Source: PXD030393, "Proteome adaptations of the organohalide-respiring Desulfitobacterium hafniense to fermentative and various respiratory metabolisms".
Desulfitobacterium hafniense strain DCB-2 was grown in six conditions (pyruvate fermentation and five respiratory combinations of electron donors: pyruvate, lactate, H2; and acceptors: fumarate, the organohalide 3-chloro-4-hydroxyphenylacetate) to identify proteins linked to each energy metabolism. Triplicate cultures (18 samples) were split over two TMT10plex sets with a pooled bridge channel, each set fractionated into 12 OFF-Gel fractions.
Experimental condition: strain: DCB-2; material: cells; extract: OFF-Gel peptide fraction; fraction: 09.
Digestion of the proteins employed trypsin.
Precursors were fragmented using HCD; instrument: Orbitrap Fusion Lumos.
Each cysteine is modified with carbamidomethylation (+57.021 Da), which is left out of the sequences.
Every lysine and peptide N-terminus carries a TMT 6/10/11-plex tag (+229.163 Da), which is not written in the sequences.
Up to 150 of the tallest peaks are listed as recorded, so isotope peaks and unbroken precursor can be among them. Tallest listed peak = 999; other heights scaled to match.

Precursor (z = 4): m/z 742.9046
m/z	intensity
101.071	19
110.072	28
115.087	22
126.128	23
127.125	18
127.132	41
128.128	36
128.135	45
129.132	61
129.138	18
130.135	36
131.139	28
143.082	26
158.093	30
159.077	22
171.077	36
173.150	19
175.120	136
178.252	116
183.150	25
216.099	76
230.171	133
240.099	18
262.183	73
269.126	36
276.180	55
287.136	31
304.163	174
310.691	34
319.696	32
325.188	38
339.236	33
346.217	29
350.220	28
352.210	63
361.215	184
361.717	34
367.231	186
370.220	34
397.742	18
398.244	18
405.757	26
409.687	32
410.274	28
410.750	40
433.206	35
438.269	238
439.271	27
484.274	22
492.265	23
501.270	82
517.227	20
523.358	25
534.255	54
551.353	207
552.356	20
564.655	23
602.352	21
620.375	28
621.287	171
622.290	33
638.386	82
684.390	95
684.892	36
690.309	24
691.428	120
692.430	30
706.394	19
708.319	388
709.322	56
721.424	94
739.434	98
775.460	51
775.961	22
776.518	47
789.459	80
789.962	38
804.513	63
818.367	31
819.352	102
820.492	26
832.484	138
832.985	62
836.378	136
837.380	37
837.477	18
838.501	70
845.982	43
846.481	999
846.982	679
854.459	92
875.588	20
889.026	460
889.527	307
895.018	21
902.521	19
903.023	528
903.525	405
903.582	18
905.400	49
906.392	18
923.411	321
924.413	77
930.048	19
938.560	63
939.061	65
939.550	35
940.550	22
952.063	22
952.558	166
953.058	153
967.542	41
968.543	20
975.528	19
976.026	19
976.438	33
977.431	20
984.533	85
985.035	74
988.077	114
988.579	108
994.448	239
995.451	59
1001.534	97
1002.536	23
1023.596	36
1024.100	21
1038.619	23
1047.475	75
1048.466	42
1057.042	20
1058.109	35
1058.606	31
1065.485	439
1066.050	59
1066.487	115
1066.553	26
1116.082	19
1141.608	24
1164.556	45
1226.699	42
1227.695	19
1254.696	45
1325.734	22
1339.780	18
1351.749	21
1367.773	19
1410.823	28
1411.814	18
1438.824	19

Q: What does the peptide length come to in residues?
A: Length: 25 residues.

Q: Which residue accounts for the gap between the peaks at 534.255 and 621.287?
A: The distance between the peaks is 87.032, which fits the residue mass of serine (S), 87.032.

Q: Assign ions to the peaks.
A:
175.120,y1
304.163,y2
433.206,y3
534.255,y4
621.287,y5
708.319,y6
836.378,y7
923.411,y8
994.448,y9
1065.485,y10
1164.556,y11
984.533,y18²⁺
1066.050,y19²⁺
367.231,b1
438.269,b2
551.353,b3
276.180,b3²⁺
638.386,b4
319.696,b4²⁺
739.434,b5
370.220,b5²⁺
838.501,b6
1001.534,b7
501.270,b7²⁺
1367.773,b10
684.390,b10²⁺
789.459,b12²⁺
846.481,b13²⁺
564.655,b13³⁺
903.023,b14²⁺
602.352,b14³⁺
952.558,b15²⁺
988.077,b16²⁺
1023.596,b17²⁺
158.093,y1-NH3
287.136,y2-NH3
517.227,y4-NH3
690.309,y6-H2O
818.367,y7-H2O
819.352,y7-NH3
409.687,y7-H2O²⁺
905.400,y8-H2O
906.392,y8-NH3
976.438,y9-H2O
1047.475,y10-H2O
975.528,y18-H2O²⁺
1057.042,y19-H2O²⁺
620.375,b4-H2O
310.691,b4-H2O²⁺
721.424,b5-H2O
361.215,b5-H2O²⁺
820.492,b6-H2O
410.750,b6-H2O²⁺
492.265,b7-H2O²⁺
837.477,b13-H2O²⁺
1058.109,b18-H2O²⁺
339.236,a1
410.274,a2
523.358,a3
1339.780,a10
115.087,AA-CO internal
143.082,AA internal
159.077,AS internal
216.099,SQ internal
325.188,PIN internal
398.244,NLVA internal
691.428,PLRPIN internal
101.071,imm(Q)
110.072,imm(H)
230.171,whole tag
126.128,reporter ion
127.125,reporter ion
127.132,reporter ion
128.128,reporter ion
128.135,reporter ion
129.132,reporter ion
129.138,reporter ion
130.135,reporter ion
131.139,reporter ion
361.717,b5-H2O²⁺ 13C
439.271,b2 13C
552.356,b3 13C
622.290,y5 13C
684.892,b10²⁺ 13C
692.430,PLRPIN internal 13C
709.322,y6 13C
789.962,b12²⁺ 13C
837.380,y7 13C
846.982,b13²⁺ 13C
903.525,b14²⁺ 13C
924.413,y8 13C
953.058,b15²⁺ 13C
976.026,y18-H2O²⁺ 13C
985.035,y18²⁺ 13C
988.579,b16²⁺ 13C
995.451,y9 13C
1002.536,b7 13C
1024.100,b17²⁺ 13C
1058.606,b18-H2O²⁺ 13C
1066.487,y10 13C
1066.553,y19²⁺ 13C

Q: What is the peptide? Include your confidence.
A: HAISTVM(diox)PLRPINLVAASQSSTEER
Confidence: 90%
Other possibilities: -

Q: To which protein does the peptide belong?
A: RNA-binding protein Hfq (hfq, B8FWE3), residues 59 to 83.

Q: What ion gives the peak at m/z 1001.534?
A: Peak at m/z 1001.534, assigned b7: the first 7 residues (HAISTVM), charge 1+.